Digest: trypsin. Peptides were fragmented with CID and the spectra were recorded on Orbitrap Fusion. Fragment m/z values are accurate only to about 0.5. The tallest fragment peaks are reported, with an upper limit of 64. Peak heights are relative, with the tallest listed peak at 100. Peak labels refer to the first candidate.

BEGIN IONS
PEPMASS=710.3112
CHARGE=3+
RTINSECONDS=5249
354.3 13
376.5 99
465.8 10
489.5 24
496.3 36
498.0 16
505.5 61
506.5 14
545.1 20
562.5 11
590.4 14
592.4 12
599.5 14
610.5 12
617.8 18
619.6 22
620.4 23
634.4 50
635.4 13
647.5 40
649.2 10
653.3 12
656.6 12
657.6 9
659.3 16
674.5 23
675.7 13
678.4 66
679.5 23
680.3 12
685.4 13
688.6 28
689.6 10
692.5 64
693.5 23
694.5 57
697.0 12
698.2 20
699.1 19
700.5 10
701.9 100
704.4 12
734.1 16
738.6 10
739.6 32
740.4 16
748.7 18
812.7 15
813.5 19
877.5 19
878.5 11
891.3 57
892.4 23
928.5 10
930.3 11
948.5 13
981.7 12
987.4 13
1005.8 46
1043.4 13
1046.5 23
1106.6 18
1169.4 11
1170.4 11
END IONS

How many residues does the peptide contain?
16 residues long.

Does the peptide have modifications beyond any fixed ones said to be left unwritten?
Yes, it carries carbamidomethylation on C5, carbamidomethylation on C11 and a TMT 6/10/11-plex tag on K16.

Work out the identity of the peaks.
376.5 is y1, 498.0 is y6 2+, 505.5 is y2, 506.5 is y2 M+1, 562.5 is b5 or y7 2+, 634.4 is y3, 635.4 is y3 M+1, 734.1 is y10 2+, 739.6 is b13-H2O 2+, 748.7 is b13 2+, 877.5 is b15 2+, 891.3 is b8, 892.4 is b8 M+1, 928.5 is y13 2+, 1106.6 is y7-NH3

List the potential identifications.
ESGQC[Carbamidomethyl]TDIDEC[Carbamidomethyl]SLEEK[TMT6plex]
Assignment confidence: secure
Runners-up: nothing close

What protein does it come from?
Protein disulfide isomerase Creld2 (Creld2, Q9CYA0), residues 282 to 297.

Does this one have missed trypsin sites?
No site was missed.

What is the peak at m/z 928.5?
Identity of m/z 928.5: y13 2+ - the last 13 residues (QCTDIDECSLEEK), charge 2+.